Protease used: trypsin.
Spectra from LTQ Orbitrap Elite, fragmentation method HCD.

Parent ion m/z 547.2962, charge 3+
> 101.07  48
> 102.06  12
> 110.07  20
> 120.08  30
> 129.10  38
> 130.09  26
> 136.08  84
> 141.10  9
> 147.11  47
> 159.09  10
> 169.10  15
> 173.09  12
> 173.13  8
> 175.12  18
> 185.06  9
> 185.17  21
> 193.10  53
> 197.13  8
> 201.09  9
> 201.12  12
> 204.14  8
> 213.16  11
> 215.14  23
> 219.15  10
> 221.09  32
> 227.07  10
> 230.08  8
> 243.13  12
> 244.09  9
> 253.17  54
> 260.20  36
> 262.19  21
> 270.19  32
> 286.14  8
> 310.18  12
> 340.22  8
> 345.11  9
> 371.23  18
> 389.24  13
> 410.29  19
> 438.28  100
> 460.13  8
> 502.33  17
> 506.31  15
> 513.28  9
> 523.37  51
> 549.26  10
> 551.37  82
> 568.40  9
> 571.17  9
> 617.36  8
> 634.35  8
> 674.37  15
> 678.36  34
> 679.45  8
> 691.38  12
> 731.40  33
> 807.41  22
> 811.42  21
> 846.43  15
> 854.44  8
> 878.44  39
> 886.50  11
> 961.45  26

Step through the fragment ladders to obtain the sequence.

The 3+ precursor ion, m/z 547.2962, has neutral mass 1638.867 Da.

Take water plus a proton (19.018) as the start and read the y series from the C-terminus:
y1 147.11: +128.09 = K
y2 260.20: +113.09 = L/I
y3 389.24: +129.04 = E
y4 502.33: +113.09 = L/I
y5 617.36: +115.03 = D
y6 674.37: +57.01 = G
y7 731.40: +57.03 = G
y8 846.43: +115.03 = D
y9 961.45: +115.02 = D
Mass difference, last y ion to MH+: 678.42 = an unread stretch

b ladder as read from the N-terminus, with a proton (1.007) as the base:
b2 270.19: +269.18 = possibly L/I + R
b4 438.28: +168.09 = possibly A + P
b5 551.37: +113.09 = L/I

Across the two ladders, b 551.37 to the complement of y 961.45: 128.06 = Q

Combined: <269.18><168.09>LQDDGGDLELK. These steps give only the mass of each gap. L = Leu or Ile.

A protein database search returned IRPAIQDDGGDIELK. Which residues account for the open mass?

Gap 269.18 -> IR (269.185)
Gap 168.09 -> PA (168.090)
Total: 1638.858 Da calculated, 1638.867 Da from the precursor.

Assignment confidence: high
Identified fragments:
y1	147.11
y2	260.20
y3	389.24
y4	502.33
y5	617.36
y6	674.37
y7	731.40
y8	846.43
y9	961.45
b2	270.19
b4	438.28
b5	551.37
b6^2	340.22
y1-H2O	129.10
y1-NH3	130.09
y3-H2O	371.23
b2-NH3	253.17
b3-H2O^2	175.12
a4	410.29
a5	523.37
int DGG	230.08
int GDI	286.14
int DDGG	345.11
Q immonium	101.07
E immonium	102.06